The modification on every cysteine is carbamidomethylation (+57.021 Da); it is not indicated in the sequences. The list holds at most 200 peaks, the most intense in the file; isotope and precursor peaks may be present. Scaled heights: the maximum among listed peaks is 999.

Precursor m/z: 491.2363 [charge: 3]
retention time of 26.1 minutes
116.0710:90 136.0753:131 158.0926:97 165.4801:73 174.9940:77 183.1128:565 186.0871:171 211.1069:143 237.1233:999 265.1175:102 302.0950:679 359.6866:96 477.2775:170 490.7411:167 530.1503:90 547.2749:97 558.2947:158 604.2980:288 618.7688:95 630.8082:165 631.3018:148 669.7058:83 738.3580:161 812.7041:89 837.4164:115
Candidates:
1. TYNAGQVCTSSKR (fairly confident, 90%)
Modifications: only the fixed ones
Monoisotopic mass: 1470.6885 Da
Error: -1.0 ppm
Backbone bonds with an ion: 5 of 12
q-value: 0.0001
Source protein: Succinate-semialdehyde dehydrogenase (BSQ49_00475, A0A3S6QRG7)
Location: 255-267
Precursor neutral mass: 1470.687 Da
Order taken from the database: T1-Y2, A4-Q6, C8-T9, S10-R13
Fragment ions: 136.0753 (immonium Y) | 158.0926 (y1-NH3) | 186.0871 (int(NA)) | 237.1233 (a2) | 265.1175 (b2) | 477.2775 (y4) | 547.2749 (y10²⁺) | 604.2980 (y11²⁺) | 738.3580 (y6) | 837.4164 (y7)

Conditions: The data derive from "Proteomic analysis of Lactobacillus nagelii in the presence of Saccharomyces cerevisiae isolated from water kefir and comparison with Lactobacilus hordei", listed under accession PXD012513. The sample: organism: Liquorilactobacillus hordei; strain: TMW 1.1822; material: whole culture cells; treatment: none (single culture); time: 10 hour; medium: water kefir medium. Cleaved with trypsin. The fragmentation method was HCD, and the measurements were made on Q Exactive HF.